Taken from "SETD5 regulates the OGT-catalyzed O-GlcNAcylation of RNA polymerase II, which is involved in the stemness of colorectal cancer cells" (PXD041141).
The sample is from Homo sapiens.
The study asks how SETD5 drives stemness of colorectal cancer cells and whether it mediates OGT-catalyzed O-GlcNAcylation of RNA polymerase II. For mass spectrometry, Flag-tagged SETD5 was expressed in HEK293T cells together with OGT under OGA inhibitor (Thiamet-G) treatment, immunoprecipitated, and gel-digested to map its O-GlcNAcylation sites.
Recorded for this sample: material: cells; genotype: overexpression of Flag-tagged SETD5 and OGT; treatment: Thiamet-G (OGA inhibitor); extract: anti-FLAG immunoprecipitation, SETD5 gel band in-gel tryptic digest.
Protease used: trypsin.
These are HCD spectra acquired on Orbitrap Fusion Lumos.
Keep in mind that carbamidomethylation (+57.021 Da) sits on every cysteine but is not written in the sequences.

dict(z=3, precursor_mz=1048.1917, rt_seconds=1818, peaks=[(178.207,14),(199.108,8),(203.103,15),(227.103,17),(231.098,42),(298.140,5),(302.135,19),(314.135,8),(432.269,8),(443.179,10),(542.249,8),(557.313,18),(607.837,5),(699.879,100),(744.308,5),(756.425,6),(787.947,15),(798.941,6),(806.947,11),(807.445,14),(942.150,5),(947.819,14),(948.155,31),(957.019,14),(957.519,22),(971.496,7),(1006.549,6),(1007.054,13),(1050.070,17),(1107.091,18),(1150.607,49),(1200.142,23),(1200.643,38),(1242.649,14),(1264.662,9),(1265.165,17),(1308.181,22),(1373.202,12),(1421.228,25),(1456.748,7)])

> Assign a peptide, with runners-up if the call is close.
TEAPESEVSNSVSNVTIPSTPQSVGVNTRR [near certain, 99%]

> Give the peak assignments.
mz,ion
432.27,y3
557.31,y10²⁺
607.84,y11²⁺
699.88,y13²⁺
756.43,y14²⁺
806.95,y15²⁺
957.02,y18²⁺
1006.55,y19²⁺
1050.07,y20²⁺
1107.09,y21²⁺
1150.61,y22²⁺
1200.14,y23²⁺
1264.66,y24²⁺
1308.18,y25²⁺
1421.23,y27²⁺
947.82,y27³⁺
1456.75,y28²⁺
971.50,y28³⁺
231.10,b2
302.14,b3
744.31,b7
203.10,a2
199.11,int TP
227.10,int PE
298.14,int EAP
314.14,int PES
443.18,int PESE
542.25,int PESEV
807.45,y15²⁺+i
948.16,y27³⁺+i
957.52,y18²⁺+i
1007.05,y19²⁺+i
1200.64,y23²⁺+i
1265.17,y24²⁺+i